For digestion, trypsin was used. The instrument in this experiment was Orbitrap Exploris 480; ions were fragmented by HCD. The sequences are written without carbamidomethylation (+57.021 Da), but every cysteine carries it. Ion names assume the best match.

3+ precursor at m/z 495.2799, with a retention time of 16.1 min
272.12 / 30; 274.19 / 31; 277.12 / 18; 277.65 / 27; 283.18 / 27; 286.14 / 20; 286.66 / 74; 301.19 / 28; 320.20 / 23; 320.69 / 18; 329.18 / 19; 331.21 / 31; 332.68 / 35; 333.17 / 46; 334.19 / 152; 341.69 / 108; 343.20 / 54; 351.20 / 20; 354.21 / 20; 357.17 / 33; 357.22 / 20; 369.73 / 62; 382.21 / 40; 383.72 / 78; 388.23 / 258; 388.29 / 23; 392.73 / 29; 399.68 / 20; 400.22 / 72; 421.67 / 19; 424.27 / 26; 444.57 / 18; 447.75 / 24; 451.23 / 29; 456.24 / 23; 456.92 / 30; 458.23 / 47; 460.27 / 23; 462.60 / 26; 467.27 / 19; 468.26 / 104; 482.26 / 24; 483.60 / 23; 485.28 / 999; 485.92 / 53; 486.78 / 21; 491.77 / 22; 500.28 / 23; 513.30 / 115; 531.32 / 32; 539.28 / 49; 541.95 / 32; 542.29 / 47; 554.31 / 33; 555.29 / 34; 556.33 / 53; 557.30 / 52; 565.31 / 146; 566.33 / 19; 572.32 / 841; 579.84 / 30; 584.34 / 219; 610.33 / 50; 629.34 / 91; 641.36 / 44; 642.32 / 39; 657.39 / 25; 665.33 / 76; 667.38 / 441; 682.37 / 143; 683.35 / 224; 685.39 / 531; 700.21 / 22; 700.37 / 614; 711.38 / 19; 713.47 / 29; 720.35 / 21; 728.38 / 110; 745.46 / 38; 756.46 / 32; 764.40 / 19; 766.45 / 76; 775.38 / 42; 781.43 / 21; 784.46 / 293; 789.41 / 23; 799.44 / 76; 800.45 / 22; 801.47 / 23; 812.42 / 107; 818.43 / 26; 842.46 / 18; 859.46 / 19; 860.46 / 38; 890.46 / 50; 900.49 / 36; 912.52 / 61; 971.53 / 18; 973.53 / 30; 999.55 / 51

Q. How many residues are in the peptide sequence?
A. Peptide length = 15 residues.

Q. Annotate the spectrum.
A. y2 +VR 274.19, y3 +G 331.21, y4 +G 388.23, y5 +P 485.28, y6 +S 572.32, y6(2+) 286.66, y7 +Q 700.37, y8 +V 799.44, y9 +T 900.49, y10 +A 971.53, b4 400.22, b5 +I 513.30, b6 +A 584.34, b7 +T 685.39, b7(2+) 343.20, b8 +V 784.46, b8(2+) 392.73, b9 +Q 912.52, b10 +S 999.55, b10(2+) 500.28, y5-NH3 468.26, y6-H2O 554.31, y6-NH3 555.29, y6-H2O(2+) 277.65, y7-H2O 682.37, y7-NH3 683.35, y7-H2O(2+) 341.69, y8-H2O 781.43, b4-H2O 382.21, b6-H2O 566.33, b7-H2O 667.38, b7-H2O(2+) 334.19, b8-H2O 766.45, b8-H2O(2+) 383.72, b9-H2O(2+) 447.75, b10-NH3(2+) 491.77, a7 657.39, a8 756.46, int. VGD 272.12, int. GDI 286.14, int. TVQ 329.18

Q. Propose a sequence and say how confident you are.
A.
#1 KVGDIATVQSPGGVR [very high]